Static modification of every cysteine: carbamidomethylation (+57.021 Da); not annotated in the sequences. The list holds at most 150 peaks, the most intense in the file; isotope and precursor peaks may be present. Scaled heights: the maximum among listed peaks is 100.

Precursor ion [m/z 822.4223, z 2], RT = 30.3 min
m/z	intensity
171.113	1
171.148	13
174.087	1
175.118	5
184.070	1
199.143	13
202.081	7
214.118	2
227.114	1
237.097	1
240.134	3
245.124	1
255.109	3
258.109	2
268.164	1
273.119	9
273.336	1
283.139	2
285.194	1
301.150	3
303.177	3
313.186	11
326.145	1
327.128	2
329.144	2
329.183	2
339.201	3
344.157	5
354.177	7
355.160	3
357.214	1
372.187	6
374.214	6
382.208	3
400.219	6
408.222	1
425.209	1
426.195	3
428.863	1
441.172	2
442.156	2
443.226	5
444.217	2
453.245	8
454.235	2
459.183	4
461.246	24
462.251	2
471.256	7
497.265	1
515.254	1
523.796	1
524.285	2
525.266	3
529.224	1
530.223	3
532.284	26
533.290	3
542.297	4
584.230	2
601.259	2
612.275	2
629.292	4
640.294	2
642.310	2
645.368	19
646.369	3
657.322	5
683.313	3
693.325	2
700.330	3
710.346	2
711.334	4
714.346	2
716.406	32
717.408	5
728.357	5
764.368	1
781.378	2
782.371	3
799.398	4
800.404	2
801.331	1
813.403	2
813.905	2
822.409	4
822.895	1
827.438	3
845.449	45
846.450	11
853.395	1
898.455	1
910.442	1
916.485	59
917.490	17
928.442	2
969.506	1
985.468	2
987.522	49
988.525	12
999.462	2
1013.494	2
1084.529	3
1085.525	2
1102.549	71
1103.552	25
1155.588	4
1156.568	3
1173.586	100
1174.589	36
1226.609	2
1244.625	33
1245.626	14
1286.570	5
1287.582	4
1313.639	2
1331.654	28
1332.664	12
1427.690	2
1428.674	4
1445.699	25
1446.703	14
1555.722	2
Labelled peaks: 175.118 [y1 +R], 303.177 [y2 +Q], 374.214 [y3 +A], 461.246 [y4 +S], 532.284 [y5 +A], 645.368 [y6 +L], 716.406 [y7 +A], 845.449 [y8 +E], 916.485 [y9 +A], 987.522 [y10 +A], 1102.549 [y11 +D], 1173.586 [y12 +A], 1244.625 [y13 +A], 1331.654 [y14 +S], 1445.699 [y15 +N], 199.143 [b2 +VV], 313.186 [b3 +N], 400.219 [b4 +S], 471.256 [b5 +A], 542.297 [b6 +A], 657.322 [b7 +D], 728.357 [b8 +A], 799.398 [b9 +A], 928.442 [b10 +E], 444.217 [y4-NH3], 515.254 [y5-NH3], 827.438 [y8-H2O], 969.506 [y10-H2O], 1084.529 [y11-H2O], 1156.568 [y12-NH3], 1226.609 [y13-H2O], 1313.639 [y14-H2O], 1427.690 [y15-H2O], 1428.674 [y15-NH3], 714.346 [y15-H2O^2+], 764.368 [y16-NH3^2+], 382.208 [b4-H2O], 453.245 [b5-H2O], 454.235 [b5-NH3], 524.285 [b6-H2O], 525.266 [b6-NH3], 640.294 [b7-NH3], 710.346 [b8-H2O], 711.334 [b8-NH3], 781.378 [b9-H2O], 782.371 [b9-NH3], 171.148 [a2], 285.194 [a3], 174.087 [internal NS-CO], 184.070 [internal NS-H2O], 202.081 [internal NS], 214.118 [internal VN], 255.109 [internal NSA-H2O], 258.109 [internal AAD], 273.119 [internal NSA], 283.139 [internal VNS-H2O], 301.150 [internal VNS], 329.144 [internal AADA], 344.157 [internal NSAA], 372.187 [internal VNSA], 462.251 [y4 13C], 533.290 [y5 13C], 646.369 [y6 13C], 717.408 [y7 13C], 800.404 [b9 13C], 846.450 [y8 13C], 917.490 [y9 13C], 988.525 [y10 13C], 1085.525 [y11-H2O 13C], 1103.552 [y11 13C], 1174.589 [y12 13C], 1245.626 [y13 13C], 1332.664 [y14 13C], 1446.703 [y15 13C]
Rank 1: VVNSAADAAEALASAQR (confidence 99%)
Modified residues: none | Elemental formula: C67H114N22O26 | Theoretical neutral mass: 1642.8275 Da | Bond coverage: 15 of 16 | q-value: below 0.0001 | Protein match: biotin carboxylase (accA1, A0A0D8FYI1) | Species: Ferrimicrobium acidiphilum

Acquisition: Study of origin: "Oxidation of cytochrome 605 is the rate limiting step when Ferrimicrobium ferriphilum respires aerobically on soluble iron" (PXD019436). Organism(s): Ferrimicrobium acidiphilum DSM 19497. Sample details: strain: DSM 19497; material: cells. enzyme=trypsin. Which instrument and fragmentation? Orbitrap Fusion and HCD.